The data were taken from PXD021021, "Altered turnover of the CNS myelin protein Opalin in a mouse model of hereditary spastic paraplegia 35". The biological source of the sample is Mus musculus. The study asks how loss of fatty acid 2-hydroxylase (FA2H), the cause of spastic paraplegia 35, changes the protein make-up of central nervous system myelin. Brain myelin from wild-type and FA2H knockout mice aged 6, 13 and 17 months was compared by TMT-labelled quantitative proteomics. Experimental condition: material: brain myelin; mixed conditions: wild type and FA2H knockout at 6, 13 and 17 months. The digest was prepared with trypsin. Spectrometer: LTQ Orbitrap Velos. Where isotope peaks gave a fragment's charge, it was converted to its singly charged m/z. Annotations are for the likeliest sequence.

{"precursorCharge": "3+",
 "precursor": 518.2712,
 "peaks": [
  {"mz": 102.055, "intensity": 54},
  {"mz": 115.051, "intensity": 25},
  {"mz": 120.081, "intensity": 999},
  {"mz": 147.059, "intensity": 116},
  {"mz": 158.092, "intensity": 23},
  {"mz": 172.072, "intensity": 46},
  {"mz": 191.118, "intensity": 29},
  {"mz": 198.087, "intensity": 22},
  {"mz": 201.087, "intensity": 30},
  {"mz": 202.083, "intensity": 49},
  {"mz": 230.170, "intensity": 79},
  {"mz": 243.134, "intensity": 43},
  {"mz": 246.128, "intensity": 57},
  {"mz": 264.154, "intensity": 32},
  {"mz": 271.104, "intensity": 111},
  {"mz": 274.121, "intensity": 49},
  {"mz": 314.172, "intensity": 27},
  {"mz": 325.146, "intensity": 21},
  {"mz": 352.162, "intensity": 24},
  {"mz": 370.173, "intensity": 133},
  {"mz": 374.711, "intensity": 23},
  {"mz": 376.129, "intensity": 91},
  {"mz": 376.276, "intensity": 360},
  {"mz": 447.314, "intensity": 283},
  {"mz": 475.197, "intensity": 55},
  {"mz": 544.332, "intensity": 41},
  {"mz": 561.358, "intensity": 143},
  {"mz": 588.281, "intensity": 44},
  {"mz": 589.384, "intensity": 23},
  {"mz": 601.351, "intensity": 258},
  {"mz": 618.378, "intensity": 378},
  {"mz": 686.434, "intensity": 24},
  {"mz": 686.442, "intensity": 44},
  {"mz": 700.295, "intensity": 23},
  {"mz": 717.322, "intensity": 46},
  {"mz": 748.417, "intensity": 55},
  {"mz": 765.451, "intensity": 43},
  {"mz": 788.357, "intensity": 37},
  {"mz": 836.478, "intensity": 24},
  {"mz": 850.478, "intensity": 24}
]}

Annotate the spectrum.
y1 +K[TMT6plex] (376.276); y2 +A (447.314); y3 +N (561.358); y4 +G (618.378); y5 +F (765.451); y6 +A (836.478); b2 +SN (202.083); b3 +C[Propionamide] (376.129); b4 +V (475.197); b5 +L (588.281); b6 +E (717.322); b7 +A (788.357); y3-NH3 (544.332); y4-NH3 (601.351); y5-NH3 (748.417); y5-NH3^2 (374.711); b6-NH3 (700.295); int. GN (172.072); int. EA (201.087); int. LE (243.134); int. C[Propionamide]V-CO (246.128); int. C[Propionamide]V (274.121); int. LEA (314.172); immonium E (102.055); immonium F (120.081); intact tag (230.170)

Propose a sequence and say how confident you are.
SNC[Propionamide]VLEAFGNAK[TMT6plex]
Confidence: near certain, 99%